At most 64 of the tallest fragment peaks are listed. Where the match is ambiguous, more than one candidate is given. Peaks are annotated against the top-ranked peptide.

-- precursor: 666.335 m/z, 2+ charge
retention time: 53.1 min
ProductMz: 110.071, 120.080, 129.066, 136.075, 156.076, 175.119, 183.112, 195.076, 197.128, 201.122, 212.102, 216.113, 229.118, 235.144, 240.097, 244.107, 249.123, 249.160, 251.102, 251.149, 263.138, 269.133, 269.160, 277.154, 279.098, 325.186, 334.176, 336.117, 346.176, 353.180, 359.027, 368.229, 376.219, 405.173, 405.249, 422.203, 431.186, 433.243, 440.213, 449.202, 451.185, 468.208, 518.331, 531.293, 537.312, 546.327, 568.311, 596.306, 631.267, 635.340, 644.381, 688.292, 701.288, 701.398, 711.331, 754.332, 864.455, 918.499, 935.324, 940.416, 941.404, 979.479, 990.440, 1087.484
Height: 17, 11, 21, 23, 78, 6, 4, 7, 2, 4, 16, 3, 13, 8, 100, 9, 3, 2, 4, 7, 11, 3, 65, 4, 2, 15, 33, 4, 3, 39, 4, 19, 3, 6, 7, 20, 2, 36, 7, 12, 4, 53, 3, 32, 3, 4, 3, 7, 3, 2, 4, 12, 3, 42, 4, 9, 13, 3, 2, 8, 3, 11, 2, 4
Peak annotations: y1 +H (156.08); y2 +I (269.16); y3 +V (368.23); y4 +Y (531.29); y5 +I (644.38); y6 +G (701.40); y7 +Y (864.46); y8 +D (979.48); b2 +(pyro)-QQ (240.10); b3 +L (353.18); b4 +D (468.21); b5 +Y (631.27); b6 +G (688.29); y2-H2O (251.15); b4-NH3 (451.19); a2 (212.10); a3 (325.19); a4 (440.21); int. LD-CO (201.12); int. LD (229.12); int. YV-CO (235.14); int. IY-CO (249.16); int. DY-CO (251.10); int. YV (263.14); int. IY (277.15); int. DY (279.10); int. YGI (334.18); int. DYG (336.12); int. IYV (376.22); int. GIYV (433.24); int. LDYG (449.20); immonium H (110.07); immonium Y (136.08)
Likeliest peptide: (pyro)-QQLDYGIYVIH
ID confidence: near certain, 99%
Mods: cyclisation to pyroglutamate on the N-terminus
Monoisotopic mass: 1330.6558 Da
Matched intensity: 80%
Bond coverage: 9 of 10
Neutral mass: 1330.655 Da

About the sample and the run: Taxon: Homo sapiens. Peptides were fragmented with HCD.